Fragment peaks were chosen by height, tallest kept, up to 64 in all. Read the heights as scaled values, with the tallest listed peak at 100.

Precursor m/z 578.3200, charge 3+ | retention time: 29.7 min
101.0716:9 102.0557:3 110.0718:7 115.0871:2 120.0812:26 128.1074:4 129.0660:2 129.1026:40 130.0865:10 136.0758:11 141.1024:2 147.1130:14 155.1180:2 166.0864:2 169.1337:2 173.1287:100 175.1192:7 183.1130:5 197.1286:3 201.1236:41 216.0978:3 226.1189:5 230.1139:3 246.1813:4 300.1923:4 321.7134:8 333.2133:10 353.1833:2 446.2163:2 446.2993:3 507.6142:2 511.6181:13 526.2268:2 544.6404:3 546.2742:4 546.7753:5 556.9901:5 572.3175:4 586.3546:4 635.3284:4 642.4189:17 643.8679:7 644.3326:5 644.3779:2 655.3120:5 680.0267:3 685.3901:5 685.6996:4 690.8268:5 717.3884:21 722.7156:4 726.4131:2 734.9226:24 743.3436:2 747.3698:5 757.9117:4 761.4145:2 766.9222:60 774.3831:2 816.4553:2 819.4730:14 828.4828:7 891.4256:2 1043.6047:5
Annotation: 147.1130 (y1 +K) | 246.1813 (y2 +V) | 333.2133 (y3 +S) | 446.2993 (y4 +I) | 642.4189 (y6 +PV) | 321.7134 (y6 2+) | 828.4828 (y8 +GE) | 1043.6047 (y10 +SK) | 586.3546 (y11 2+ +K) | 643.8679 (y12 2+ +D) | 717.3884 (y13 2+ +M(ox)) | 766.9222 (y14 2+ +V) | 511.6181 (y14 3+) | 816.4553 (y15 2+ +V) | 544.6404 (y15 3+) | 201.1236 (b2 +TV) | 300.1923 (b3 +V) | 546.2742 (b10 2+) | 644.3326 (b12 2+ +PV) | 129.1026 (y1-H2O) | 130.0865 (y1-NH3) | 685.3901 (y13-CH4SO 2+) | 734.9226 (y14-CH4SO 2+) | 757.9117 (y14-H2O 2+) | 183.1130 (b2-H2O) | 635.3284 (b12-H2O 2+) | 173.1287 (a2) | 556.9901 (precursor-CH4SO 3+) | 572.3175 (precursor-H2O 3+) | 169.1337 (int. PV-CO) | 197.1286 (int. PV) | 102.0557 (immonium E) | 546.7753 (b10 2+ iso1)
What it could be:
1. TVVM(ox)DKSKGEPVISVK	99%
Mods: oxidation on M4 | Formula: C75H133N19O25S | Mass error: -3.4 ppm | Matched intensity: 75% | From protein: Scaffold attachment factor B2 (SAFB2, Q14151) | Protein's organism: Homo sapiens | Order taken from the database: S7-K8, G9-E10, P11-V12

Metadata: The material is from Homo sapiens. Experimental condition: strain: K562; material: nuclear fraction; extract: total protein; method: nanoLC-MS/MS Q Exactive Plus, data-dependent; fraction: unfractionated. Digested with trypsin. MS/MS fragmentation: HCD.